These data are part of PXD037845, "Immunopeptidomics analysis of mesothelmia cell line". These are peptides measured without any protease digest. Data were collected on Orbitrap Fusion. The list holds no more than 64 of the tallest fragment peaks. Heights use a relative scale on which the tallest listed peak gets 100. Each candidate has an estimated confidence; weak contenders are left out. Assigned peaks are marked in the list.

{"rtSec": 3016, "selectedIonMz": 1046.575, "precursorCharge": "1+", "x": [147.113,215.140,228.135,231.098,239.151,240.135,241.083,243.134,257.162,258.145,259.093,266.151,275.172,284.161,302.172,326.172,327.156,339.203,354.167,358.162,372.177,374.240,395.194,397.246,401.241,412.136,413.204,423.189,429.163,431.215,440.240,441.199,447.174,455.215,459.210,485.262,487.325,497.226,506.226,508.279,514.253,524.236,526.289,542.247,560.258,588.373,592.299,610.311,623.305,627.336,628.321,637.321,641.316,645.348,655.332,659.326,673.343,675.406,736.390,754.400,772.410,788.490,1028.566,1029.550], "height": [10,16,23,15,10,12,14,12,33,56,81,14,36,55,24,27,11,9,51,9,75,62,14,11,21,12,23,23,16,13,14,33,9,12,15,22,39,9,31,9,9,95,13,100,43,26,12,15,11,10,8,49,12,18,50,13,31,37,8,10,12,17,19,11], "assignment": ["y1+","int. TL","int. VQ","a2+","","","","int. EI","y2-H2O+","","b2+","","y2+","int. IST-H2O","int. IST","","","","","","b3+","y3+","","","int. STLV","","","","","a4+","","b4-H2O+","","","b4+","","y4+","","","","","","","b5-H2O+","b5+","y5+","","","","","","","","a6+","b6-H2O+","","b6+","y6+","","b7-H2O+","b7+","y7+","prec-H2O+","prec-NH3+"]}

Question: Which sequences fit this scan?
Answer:
#1 EEISTLVQK (0.99)